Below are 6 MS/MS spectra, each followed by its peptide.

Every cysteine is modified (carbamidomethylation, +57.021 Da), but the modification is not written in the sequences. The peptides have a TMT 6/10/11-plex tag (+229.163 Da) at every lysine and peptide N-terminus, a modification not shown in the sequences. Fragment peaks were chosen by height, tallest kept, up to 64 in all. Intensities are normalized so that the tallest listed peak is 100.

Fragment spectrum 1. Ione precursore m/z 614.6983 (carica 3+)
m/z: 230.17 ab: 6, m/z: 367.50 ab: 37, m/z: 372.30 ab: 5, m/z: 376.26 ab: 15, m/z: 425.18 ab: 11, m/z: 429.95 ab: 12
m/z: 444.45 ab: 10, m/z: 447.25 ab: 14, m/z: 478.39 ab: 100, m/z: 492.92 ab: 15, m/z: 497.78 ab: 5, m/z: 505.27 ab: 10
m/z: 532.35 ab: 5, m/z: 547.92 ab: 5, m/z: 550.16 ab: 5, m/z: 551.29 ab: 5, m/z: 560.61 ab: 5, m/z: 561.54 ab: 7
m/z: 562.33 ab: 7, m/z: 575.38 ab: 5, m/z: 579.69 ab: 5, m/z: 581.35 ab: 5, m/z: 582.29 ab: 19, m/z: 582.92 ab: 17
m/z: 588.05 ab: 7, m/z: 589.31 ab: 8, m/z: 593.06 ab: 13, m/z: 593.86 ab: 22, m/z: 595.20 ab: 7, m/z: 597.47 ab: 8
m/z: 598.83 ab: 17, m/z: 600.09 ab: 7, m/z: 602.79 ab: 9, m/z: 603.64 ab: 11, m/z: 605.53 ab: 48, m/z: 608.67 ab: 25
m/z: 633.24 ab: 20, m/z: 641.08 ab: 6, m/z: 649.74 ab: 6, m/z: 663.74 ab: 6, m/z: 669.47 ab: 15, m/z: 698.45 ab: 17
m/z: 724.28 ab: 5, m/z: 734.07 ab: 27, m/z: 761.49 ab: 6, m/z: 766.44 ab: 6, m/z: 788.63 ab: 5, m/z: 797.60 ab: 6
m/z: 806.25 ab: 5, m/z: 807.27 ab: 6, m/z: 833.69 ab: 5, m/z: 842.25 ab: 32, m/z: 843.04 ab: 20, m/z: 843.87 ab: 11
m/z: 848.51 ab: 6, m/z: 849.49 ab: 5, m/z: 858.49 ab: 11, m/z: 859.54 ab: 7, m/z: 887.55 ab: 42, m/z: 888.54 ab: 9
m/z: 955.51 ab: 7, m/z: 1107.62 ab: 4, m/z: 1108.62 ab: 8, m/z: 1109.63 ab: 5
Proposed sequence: RTLSTVPPQADAK
Certainty: 99%
Protein's organism: Rattus norvegicus | Measured neutral mass: 1841.073 Da | Stretches of unproven order: R1-V6
Assignments: y7^2+ 478.39, b9^2+ 605.53, b6 887.55, b12^2+ 734.07, precursor-H2O^3+ 608.67, y4 633.24, b3-H2O 582.29, b11^2+ 698.45, b7^2+ 492.92, y1 376.26, b4-H2O or y11-H2O^2+ 669.47, y2 447.25, y6^2+ 429.95, y6 858.49, b6^2+ 444.45, b6 isotope 888.54, y6 isotope 859.54, y7 955.51, b10^2+ 641.08, y5 761.49, b8-H2O^2+ 532.35

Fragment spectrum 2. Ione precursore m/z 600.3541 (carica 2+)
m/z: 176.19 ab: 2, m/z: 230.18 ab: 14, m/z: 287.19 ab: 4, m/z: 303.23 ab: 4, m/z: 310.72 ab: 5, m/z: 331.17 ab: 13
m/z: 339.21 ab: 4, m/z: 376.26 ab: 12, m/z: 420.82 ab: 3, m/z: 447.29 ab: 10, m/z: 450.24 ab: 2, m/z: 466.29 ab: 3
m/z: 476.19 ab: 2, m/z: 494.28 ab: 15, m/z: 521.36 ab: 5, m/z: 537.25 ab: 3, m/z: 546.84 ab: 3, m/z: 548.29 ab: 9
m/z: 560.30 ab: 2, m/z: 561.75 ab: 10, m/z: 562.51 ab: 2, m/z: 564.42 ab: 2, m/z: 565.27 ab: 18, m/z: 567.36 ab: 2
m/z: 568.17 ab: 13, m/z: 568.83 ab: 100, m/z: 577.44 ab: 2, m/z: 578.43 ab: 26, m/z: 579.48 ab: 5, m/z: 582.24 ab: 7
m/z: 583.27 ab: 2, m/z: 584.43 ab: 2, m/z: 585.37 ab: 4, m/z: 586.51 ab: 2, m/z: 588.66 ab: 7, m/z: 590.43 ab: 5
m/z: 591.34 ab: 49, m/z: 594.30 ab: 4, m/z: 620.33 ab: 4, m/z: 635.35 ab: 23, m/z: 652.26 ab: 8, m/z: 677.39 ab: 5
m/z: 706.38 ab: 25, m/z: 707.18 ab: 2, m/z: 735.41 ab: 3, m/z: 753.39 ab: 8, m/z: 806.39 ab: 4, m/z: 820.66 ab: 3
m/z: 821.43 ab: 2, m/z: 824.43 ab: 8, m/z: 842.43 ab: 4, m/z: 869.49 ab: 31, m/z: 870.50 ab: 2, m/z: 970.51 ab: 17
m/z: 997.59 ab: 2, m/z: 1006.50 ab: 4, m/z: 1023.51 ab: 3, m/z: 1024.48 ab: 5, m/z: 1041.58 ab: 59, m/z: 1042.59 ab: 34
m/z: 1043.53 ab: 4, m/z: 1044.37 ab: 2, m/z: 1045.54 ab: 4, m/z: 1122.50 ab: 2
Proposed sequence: TYASTAK
Certainty: 99%
Measured neutral mass: 1198.694 Da | Stretches of unproven order: none
Assignments: precursor-H2O^2+ 591.34, y6 869.49, y5 706.38, y4 635.35, b3 565.27, b2 494.28, b1 331.17, y1 376.26, y2 447.29, y3 548.29, b5 753.39, b4 652.26, b6 824.43, a1 303.23, b6-H2O 806.39, a2 466.29, b5-H2O 735.41, a3 537.25, b2-H2O 476.19, y6 isotope 870.50

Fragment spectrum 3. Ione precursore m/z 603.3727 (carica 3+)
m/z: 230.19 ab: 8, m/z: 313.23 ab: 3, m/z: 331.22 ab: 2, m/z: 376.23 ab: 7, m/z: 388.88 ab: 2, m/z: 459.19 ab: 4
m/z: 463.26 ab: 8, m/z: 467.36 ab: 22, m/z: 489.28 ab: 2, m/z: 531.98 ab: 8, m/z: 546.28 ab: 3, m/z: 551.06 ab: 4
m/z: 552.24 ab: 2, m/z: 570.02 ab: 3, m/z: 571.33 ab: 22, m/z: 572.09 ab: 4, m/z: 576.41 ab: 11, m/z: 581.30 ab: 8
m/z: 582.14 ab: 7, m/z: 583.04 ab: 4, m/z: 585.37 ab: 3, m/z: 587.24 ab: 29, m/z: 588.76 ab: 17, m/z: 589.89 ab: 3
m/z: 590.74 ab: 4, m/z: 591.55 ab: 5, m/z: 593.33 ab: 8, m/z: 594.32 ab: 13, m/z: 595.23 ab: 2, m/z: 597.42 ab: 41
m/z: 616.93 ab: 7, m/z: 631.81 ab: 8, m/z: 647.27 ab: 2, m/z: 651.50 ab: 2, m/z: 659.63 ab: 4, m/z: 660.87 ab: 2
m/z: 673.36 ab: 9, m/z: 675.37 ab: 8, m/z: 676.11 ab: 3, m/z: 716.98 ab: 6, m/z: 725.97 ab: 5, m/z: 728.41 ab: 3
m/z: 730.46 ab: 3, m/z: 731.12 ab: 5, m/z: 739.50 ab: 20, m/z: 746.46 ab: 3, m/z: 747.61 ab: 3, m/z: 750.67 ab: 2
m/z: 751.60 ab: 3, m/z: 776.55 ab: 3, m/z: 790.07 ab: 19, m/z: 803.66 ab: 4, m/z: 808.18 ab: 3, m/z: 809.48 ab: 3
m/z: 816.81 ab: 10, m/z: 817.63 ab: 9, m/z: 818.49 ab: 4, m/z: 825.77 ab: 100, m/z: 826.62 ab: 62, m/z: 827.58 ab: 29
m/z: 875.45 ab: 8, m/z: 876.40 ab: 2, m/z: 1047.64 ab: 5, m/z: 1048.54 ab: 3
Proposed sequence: TQSTVEKLSK
Certainty: 99%
Protein's organism: Rattus norvegicus | Measured neutral mass: 1807.096 Da | Stretches of unproven order: none
Assignments: precursor-H2O^3+ 597.42, y4^2+ 467.36, y9^2+ 739.50, y3 576.41, b8^2+ 673.36, y2 463.26, y8^2+ 675.37, y5^2+ 531.98, b6 875.45, b7^2+ 616.93, y1 376.23, b9^2+ 716.98, b2 459.19, b5 746.46, b3 546.28, b6 isotope 876.40, b1 331.22, b4 647.27

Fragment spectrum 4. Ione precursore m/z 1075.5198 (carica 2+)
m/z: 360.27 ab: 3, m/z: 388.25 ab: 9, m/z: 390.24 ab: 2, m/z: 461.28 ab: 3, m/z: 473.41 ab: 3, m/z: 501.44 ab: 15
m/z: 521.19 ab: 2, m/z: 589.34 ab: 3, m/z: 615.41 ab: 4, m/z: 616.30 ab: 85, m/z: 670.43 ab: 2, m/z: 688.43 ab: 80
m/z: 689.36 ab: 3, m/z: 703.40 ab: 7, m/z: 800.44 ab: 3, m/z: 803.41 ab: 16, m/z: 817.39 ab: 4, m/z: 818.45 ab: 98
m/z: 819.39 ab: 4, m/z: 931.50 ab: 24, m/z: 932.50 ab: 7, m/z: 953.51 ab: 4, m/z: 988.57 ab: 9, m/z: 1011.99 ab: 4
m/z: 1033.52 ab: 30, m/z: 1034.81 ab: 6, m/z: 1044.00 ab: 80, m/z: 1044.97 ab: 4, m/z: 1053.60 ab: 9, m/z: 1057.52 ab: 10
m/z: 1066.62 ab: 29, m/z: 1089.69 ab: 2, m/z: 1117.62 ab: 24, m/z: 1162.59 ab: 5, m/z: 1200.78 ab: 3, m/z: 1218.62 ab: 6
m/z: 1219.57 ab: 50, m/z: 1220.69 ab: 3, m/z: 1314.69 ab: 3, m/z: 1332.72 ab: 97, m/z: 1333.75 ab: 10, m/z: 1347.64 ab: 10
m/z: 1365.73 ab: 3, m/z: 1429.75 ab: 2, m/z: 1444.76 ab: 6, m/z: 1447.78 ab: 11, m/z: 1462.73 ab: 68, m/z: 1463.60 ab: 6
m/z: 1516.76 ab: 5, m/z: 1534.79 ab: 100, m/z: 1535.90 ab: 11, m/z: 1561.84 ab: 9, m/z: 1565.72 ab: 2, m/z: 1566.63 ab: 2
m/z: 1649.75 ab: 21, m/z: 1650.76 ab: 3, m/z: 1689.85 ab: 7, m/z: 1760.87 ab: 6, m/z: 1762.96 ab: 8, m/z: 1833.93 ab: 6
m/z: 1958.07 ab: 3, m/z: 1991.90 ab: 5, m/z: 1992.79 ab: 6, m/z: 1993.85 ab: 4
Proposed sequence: SAIDSDIGETEDVQAGGTR
Certainty: 99%
Protein's organism: Rattus norvegicus | Measured neutral mass: 2149.025 Da | Stretches of unproven order: G16-R19
Assignments: y15 1534.79, b6 818.45, y13 1332.72, b4 616.30, y7 688.43, b12 1462.73, y12 1219.57, y10 1033.52, precursor-H2O^2+ 1066.62, b7 931.50, b9 1117.62, y16 1649.75, y8 803.41, b3 501.44, y14 1447.78, y15 isotope 1535.90, b11 1347.64, y13 isotope 1333.75, b2 388.25, b8 988.57, b13 1561.84, y17 1762.96, b14 1689.85, b5 703.40, b12 isotope 1463.60, b10 1218.62, b12-H2O 1444.76, y18 1833.93, b15 1760.87, y11 1162.59, y15-H2O 1516.76, b6 isotope 819.39, b10-H2O 1200.78, y5 461.28, b6-H2O 800.44, y6 589.34, y13-H2O 1314.69, y16 isotope 1650.76, y7 isotope 689.36, b18-H2O 1958.07, a2 360.27, y12 isotope 1220.69, a3 473.41, y14-H2O 1429.75, a9 1089.69, y4 390.24, y7-H2O 670.43

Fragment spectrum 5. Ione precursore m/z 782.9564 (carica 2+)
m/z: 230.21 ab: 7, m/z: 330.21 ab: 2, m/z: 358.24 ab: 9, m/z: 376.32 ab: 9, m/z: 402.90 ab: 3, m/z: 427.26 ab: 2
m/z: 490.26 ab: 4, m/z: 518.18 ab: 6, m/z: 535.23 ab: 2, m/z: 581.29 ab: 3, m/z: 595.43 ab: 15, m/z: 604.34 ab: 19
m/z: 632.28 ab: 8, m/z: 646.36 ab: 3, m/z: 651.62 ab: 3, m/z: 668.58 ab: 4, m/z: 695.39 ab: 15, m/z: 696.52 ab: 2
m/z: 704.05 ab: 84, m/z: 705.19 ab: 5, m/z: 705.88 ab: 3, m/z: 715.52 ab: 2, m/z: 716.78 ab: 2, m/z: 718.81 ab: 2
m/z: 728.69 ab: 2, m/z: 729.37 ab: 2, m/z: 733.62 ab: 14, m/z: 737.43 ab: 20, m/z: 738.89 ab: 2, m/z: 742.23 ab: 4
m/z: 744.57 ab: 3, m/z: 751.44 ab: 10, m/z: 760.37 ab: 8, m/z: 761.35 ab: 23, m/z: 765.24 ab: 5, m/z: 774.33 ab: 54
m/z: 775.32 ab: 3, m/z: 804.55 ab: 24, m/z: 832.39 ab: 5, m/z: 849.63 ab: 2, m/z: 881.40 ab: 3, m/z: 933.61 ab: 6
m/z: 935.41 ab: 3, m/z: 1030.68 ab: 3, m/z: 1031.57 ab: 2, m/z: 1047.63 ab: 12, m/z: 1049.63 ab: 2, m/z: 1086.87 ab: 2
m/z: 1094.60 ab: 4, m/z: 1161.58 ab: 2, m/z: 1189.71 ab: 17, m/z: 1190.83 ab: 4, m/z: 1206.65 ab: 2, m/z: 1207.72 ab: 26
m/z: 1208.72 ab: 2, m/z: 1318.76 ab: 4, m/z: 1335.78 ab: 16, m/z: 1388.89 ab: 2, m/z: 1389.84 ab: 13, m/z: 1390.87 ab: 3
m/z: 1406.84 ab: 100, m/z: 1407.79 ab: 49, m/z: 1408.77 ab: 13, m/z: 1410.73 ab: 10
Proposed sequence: QCNEAKK
Certainty: 99%
Measured neutral mass: 1563.898 Da | Stretches of unproven order: none
Assignments: precursor-H2O^2+ 774.33, y6 1207.72, y3 804.55, b4 761.35, a3 604.34, b6 or y6-H2O 1189.71, b6^2+ or y6-H2O^2+ 595.43, y2 733.62, y5 1047.63, b1 358.24, y1 376.32, b3 632.28, b2 518.18, y4 933.61, b5 832.39, a2 490.26, y5-NH3 1030.68, a6 1161.58, y6 isotope 1208.72, a1 330.21, y2-H2O 715.52

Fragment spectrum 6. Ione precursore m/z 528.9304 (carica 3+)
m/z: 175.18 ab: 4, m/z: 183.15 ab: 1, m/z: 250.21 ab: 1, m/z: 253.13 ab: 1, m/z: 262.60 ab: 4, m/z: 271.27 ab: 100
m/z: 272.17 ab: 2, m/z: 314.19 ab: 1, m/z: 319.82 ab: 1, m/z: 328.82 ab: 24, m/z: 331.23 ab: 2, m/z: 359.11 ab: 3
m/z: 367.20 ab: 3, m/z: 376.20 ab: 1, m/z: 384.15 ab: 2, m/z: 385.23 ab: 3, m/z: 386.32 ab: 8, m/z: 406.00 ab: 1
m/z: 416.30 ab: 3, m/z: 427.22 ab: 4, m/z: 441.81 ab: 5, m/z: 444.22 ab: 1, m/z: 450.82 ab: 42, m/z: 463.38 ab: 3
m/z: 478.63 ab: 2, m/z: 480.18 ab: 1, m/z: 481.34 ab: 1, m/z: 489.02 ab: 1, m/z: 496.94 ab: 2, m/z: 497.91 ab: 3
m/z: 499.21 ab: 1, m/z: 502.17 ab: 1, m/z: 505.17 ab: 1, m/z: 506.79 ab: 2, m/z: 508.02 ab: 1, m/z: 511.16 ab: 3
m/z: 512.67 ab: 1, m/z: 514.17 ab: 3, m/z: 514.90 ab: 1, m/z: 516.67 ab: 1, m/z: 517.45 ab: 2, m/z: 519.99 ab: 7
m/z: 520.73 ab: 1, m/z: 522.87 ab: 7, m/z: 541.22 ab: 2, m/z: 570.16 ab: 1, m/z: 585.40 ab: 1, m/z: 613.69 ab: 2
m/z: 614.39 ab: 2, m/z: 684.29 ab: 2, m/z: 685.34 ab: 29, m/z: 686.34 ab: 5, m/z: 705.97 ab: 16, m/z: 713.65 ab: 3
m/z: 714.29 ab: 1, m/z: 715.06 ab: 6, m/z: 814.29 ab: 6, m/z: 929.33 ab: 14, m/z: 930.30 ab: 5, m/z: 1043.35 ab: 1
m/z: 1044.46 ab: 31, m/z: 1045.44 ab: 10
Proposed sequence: EGPGDEDDPLRR
Certainty: 99%
Measured neutral mass: 1583.769 Da | Stretches of unproven order: P3-D5, P9-R11
Assignments: y4^2+ 271.27, y7^2+ 450.82, b8 1044.46, b5 685.34, y5^2+ 328.82, b11^2+ 705.97, b7 929.33, b8 isotope 1045.44, y6^2+ 386.32, b6 814.29, b5 isotope 686.34, y7-H2O^2+ 441.81, b7 isotope 930.30, y3-NH3 427.22, y1 175.18, b1 359.11, b2 416.30, y11^2+ 613.69

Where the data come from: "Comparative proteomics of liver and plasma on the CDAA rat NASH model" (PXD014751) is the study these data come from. The sample was prepared from Rattus norvegicus. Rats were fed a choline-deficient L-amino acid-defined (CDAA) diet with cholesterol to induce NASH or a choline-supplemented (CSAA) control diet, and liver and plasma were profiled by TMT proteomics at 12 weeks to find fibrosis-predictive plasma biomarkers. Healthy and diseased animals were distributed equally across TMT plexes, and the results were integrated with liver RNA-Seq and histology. Protease used: trypsin. Note that the data were acquired on Orbitrap Fusion Lumos with CID fragmentation. Fragment masses are of low resolution, good to about 0.5 m/z.